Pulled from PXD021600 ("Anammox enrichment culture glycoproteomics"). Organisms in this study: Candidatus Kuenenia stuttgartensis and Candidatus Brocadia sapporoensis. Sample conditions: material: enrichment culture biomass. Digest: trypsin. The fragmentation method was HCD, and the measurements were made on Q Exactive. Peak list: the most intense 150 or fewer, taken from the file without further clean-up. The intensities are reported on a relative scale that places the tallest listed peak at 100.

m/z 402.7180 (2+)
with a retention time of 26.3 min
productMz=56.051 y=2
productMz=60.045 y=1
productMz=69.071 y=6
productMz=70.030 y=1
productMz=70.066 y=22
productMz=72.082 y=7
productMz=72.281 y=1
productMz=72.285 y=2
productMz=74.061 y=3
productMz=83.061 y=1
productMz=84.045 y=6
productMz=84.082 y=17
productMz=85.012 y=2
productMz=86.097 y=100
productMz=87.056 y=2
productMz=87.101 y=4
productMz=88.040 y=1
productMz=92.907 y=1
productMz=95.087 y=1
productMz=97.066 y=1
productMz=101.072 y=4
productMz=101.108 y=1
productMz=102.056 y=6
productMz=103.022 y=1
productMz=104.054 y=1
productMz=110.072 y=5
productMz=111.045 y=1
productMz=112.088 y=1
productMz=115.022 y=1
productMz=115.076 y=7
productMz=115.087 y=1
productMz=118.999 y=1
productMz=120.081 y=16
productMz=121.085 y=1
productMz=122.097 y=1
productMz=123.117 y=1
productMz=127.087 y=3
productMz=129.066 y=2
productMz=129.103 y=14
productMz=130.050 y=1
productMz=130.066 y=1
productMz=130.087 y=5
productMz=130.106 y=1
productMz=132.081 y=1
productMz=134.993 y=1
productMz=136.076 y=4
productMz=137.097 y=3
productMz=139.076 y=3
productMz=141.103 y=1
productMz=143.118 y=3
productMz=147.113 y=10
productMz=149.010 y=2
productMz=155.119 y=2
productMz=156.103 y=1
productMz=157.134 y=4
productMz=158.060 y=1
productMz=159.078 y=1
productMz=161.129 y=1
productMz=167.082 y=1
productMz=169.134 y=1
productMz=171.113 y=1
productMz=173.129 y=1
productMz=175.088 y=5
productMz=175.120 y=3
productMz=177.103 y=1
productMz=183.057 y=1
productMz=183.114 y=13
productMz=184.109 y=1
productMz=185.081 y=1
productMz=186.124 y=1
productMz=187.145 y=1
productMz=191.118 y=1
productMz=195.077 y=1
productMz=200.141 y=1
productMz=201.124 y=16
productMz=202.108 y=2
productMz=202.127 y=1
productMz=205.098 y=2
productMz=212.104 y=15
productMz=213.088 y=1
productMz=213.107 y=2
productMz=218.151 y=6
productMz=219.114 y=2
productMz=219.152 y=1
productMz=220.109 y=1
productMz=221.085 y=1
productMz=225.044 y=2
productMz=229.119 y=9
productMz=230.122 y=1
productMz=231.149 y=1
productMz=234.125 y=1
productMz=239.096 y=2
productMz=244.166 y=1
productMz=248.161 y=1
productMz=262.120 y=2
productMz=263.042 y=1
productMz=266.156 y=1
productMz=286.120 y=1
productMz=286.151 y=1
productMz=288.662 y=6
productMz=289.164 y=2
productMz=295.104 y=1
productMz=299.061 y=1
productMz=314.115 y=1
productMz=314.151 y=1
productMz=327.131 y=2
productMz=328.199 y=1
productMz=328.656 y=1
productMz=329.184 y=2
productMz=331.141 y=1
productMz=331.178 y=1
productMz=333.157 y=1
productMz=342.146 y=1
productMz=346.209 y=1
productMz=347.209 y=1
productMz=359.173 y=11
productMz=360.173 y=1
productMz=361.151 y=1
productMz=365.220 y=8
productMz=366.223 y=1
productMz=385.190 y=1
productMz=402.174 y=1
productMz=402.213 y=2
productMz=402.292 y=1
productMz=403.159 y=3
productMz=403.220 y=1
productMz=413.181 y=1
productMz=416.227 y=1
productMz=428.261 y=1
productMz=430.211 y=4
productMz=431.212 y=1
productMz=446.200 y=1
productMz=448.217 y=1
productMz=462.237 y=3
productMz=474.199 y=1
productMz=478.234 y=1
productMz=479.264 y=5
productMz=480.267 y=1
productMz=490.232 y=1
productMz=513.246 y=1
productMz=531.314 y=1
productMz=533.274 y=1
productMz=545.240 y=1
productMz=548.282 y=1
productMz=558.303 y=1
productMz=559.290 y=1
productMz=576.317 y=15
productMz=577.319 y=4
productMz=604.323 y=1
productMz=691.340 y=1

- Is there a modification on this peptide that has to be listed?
  None to report.

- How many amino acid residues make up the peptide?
  7 residues long.

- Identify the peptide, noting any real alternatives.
  IDPNFAK (confident)

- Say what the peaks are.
  86.10 is immonium L/I; 70.07 is immonium P; 84.08 is immonium K-17; 120.08 is immonium F; 201.12 is a2; 576.32 is y5; 212.10 is internal PN; 129.10 is y1-18; 359.17 is internal PNF; 147.11 is y1; 229.12 is b2; 365.22 is y3; 288.66 is y5^2; 218.15 is y2; 130.09 is y1-17; 479.26 is y4; 577.32 is y5 iso1; 87.10 is immonium L/I iso1; 430.21 is internal PNFA; 462.24 is y4-17; 87.06 is immonium N; 219.11 is internal FA; 262.12 is internal NF; 327.13 is internal DPN; 289.16 is y5^2 iso1; 213.11 is internal PN iso1; 191.12 is internal FA-28; 333.16 is internal NFA; 88.04 is immonium D; 360.17 is internal PNF iso1; 202.13 is a2 iso1; 347.21 is y3-18; 200.14 is y2-18; 101.11 is immonium K; 213.09 is internal DP; 366.22 is y3 iso1; 184.11 is internal PN-28; 121.09 is immonium F iso1; 480.27 is y4 iso1; 474.20 is internal DPNF; 691.34 is y6; 234.13 is internal NF-28; 559.29 is y5-17; 219.15 is y2 iso1; 431.21 is internal PNFA iso1; 230.12 is b2 iso1

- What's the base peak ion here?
  Ion immonium L/I is the peak at m/z 86.097: the immonium ion of leucine or isoleucine.

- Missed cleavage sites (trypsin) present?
  No missed sites.

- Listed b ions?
  b2.

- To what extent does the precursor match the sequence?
  The calculated value is m/z 402.7162, and the resulting error is +4.6 ppm.